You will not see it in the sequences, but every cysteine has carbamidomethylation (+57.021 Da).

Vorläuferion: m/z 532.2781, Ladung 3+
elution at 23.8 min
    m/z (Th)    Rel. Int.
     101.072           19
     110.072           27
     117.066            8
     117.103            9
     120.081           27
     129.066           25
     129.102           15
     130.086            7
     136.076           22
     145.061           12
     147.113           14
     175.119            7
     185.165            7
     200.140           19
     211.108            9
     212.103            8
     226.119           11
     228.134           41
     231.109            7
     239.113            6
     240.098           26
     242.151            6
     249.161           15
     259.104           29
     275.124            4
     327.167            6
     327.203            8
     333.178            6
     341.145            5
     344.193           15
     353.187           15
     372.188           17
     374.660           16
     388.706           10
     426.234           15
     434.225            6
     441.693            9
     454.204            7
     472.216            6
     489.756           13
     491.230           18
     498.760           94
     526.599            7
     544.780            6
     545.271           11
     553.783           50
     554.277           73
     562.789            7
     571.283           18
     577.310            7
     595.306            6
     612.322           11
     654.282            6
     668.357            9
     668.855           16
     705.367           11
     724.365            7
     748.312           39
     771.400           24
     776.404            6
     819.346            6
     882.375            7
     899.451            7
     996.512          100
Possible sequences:
* GSNLVQPQSIHTGEK | 0.99
PTMs: none
Chemical formula: C67H111N21O24
Calculated mass: 1593.8111 Da
Protein match: Zinc finger protein 780B (ZNF780B, Q9Y6R6)
Species: Homo sapiens
Precursor neutral mass: 1593.812 Da
Residues the ladder does not order: G1-S2, S9-I10, G13-E14
Peak assignments: y1 147.113; y3 333.178; y4 434.225; y5 571.283; y7 771.400; y8 899.451; y9 996.512; y9++ 498.760; y10++ 562.789; y11++ 612.322; b2 145.061; b3 259.104; b4 372.188; y1-H2O 129.102; y1-NH3 130.086; y9-H2O++ 489.756; y10-H2O++ 553.783; y10-NH3++ 554.277; a2 117.066; a3 231.109; a4 344.193; precursor-NH3+++ 526.599; int NL-CO 200.140; int QP 226.119; int NL 228.134; int HT 239.113; int NLV 327.203; int PQSI 426.234; immonium Q 101.072; immonium H 110.072

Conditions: The sample derives from Homo sapiens. The sample: strain: U2OS; material: cells; method: Q Exactive HF; fraction: F3. Protein cleavage by trypsin. The peptide ions were fragmented by HCD.